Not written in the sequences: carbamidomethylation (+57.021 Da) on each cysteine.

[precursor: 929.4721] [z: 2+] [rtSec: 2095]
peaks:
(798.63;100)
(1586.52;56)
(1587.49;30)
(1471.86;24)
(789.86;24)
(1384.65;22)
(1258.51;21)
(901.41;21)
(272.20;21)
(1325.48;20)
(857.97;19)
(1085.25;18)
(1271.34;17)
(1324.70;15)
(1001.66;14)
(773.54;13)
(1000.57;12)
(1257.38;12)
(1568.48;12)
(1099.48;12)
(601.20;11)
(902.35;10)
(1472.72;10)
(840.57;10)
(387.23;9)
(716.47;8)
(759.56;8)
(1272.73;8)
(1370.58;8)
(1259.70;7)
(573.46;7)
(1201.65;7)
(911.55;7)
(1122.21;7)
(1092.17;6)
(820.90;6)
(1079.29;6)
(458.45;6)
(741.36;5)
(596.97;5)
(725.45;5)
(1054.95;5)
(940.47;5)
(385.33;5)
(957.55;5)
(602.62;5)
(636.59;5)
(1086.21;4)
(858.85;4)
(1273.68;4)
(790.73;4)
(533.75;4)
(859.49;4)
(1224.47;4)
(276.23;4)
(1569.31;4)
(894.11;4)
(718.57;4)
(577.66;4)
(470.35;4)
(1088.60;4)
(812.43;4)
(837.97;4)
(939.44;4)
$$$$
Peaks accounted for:
272.20  y2
387.23  y3
601.20  b5
716.47  y6
741.36  b7-H2O
773.54  y7
798.63  y15++
901.41  y8
902.35  y8 13C
939.44  b9-H2O
940.47  b9-NH3
957.55  b9
1000.57  y9
1085.25  b10
1086.21  b10 13C
1099.48  y10
1257.38  y12
1271.34  b12
1370.58  y13
1384.65  b13
1471.86  b14
1472.72  b14 13C
1586.52  b15
1587.49  b15 13C
Best candidate: FDPQLGTVVQGEISDPR - confident
Cleavages seen: 12 of 16
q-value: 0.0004
Protein match: Uncharacterized protein (FXB42_13325, A0A5D0WKW6)
Position in protein: 323-339
Protein's organism: Acetobacterium wieringae
Precursor neutral mass: 1856.930 Da
Residues whose order the peaks leave open: F1-D2, P3-Q4, G6-T7, P16-R17

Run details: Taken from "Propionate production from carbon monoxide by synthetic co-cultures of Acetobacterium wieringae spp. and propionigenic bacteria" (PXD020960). Organisms in this study: Acetobacterium wieringae and Anaerotignum neopropionicum DSM 3847. Experimental condition: strain: Acetobacterium wieringae strain JM + Anaerotignum neopropionicum DSM 3847; material: cell pellet; treatment: carbon monoxide with 20 mM acetate; medium: basal medium with 1 mM formate, 0.1 g/L yeast extract, 20 mM acetate, CO/N2/CO2 (50:30:20) headspace; time: day 15; extract: SDS lysate, in-gel trypsin digest; fraction: gel slice 2. The digesting enzyme was trypsin. Tandem mass spectra were obtained on LTQ Orbitrap by means of CID fragmentation. MS2 resolution: low (0.5 m/z tolerance).